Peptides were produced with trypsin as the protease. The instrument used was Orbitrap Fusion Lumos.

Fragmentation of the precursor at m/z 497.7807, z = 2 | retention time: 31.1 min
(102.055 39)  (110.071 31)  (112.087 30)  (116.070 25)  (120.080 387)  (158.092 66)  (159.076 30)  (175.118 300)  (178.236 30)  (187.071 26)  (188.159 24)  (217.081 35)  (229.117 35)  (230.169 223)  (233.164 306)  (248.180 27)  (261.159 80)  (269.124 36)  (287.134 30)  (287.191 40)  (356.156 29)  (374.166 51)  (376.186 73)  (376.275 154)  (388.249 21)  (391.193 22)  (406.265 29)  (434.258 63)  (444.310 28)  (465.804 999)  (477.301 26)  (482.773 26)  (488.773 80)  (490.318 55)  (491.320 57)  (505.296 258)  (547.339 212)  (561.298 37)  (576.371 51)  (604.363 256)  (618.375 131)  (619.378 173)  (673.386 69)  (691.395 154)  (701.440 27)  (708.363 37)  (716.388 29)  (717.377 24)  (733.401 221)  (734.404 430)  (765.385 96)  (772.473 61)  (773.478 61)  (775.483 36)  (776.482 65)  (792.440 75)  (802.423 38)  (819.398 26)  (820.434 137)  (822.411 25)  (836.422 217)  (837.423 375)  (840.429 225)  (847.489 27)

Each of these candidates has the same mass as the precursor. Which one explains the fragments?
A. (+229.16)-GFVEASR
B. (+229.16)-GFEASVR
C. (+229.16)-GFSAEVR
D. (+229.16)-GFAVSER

D fits best. Series b and y, matched ions: 7 for A, 6 for B, 6 for C and 10 for D.

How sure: 0.99
Explained peaks: imm E = 102.055; imm R-NH3 = 112.087; imm F = 120.080; y1-NH3 = 158.092; y1 = 175.118; whole tag = 230.169; y2-NH3 = 287.134; b1 = 287.191; y3-NH3 = 374.166; y3 = 391.193; a2 = 406.265; b2 = 434.258; a3 = 477.301; precursor-H2O 2+ = 488.773; b3 = 505.296; y5 = 561.298; a4 = 576.371; b4 = 604.363; b5-H2O = 673.386; b5 = 691.395; y6 = 708.363; a6 = 792.440; b6-H2O = 802.423; b6 = 820.434